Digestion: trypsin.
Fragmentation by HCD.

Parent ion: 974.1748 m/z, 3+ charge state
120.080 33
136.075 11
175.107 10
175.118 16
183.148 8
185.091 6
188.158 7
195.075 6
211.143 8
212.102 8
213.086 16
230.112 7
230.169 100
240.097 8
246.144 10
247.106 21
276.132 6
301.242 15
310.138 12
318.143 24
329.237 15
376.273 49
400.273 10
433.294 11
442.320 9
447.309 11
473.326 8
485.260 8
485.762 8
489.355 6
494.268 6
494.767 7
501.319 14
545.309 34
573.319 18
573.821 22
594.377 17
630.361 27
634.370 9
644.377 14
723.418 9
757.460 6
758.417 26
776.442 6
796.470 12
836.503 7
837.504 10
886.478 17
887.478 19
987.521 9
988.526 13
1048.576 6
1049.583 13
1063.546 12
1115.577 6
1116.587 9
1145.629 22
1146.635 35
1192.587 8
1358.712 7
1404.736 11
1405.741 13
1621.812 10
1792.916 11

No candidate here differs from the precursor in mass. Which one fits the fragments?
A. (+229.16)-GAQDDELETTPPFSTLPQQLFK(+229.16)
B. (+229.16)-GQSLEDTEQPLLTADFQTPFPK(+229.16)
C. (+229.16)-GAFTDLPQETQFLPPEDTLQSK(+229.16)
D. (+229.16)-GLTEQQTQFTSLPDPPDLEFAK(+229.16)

Which one? D, (+229.16)-GLTEQQTQFTSLPDPPDLEFAK(+229.16). Matched fragment ions of the b and y series: 1 for A, 2 for B, 4 for C and 15 for D.

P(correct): 95%
Fragment matches:
376.273: y1
447.309: y2
594.377: y3
723.418: y4
836.503: y5
1048.576: y7
1145.629: y8
573.319: y8^2
400.273: b2
501.319: b3
630.361: b4
758.417: b5
886.478: b6
987.521: b7
1115.577: b8
473.326: a3
310.138: int. PDP
120.080: imm(F)
230.169: cleaved tag
573.821: y8^2 isotope
887.478: b6 isotope